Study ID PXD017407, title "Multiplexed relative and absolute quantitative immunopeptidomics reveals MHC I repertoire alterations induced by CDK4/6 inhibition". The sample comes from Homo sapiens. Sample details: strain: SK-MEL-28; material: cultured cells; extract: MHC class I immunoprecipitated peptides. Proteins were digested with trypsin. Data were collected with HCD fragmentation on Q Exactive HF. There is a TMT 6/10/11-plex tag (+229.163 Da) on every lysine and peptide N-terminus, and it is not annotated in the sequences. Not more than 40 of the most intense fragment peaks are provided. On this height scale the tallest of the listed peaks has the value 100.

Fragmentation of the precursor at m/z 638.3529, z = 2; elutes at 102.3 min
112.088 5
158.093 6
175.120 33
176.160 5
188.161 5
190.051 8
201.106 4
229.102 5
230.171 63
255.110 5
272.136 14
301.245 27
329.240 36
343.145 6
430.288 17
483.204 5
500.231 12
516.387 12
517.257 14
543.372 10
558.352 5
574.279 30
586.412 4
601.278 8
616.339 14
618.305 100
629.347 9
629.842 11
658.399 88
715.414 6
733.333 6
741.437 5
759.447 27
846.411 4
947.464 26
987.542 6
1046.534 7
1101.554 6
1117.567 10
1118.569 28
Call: VTLDTPMNR
Confidence: 99%
Modified residues: only the fixed ones
Chemical formula: C51[13C]4H95N14[15N]O17S
Error: +4.5 ppm
Share of listed intensity explained: 79%
Protein: Dihydropteridine reductase (QDPR, P09417)
Protein positions: 183-191
What each peak is: 618.305 (y5); 658.399 (b4); 230.171 (cleaved tag); 329.240 (b1); 175.120 (y1); 301.245 (a1); 759.447 (b5); 947.464 (y8); 430.288 (b2); 517.257 (y4); 272.136 (y2-NH3); 500.231 (y4-NH3); 629.842 (p-NH3++); 543.372 (b3); 629.347 (p-H2O++); 601.278 (y5-NH3); 158.093 (y1-NH3); 987.542 (b7); 733.333 (y6); 343.145 (PMN internal); 741.437 (b5-H2O); 229.102 (PM internal); 112.088 (immonium R-NH3); 201.106 (PM-CO internal); 846.411 (y7)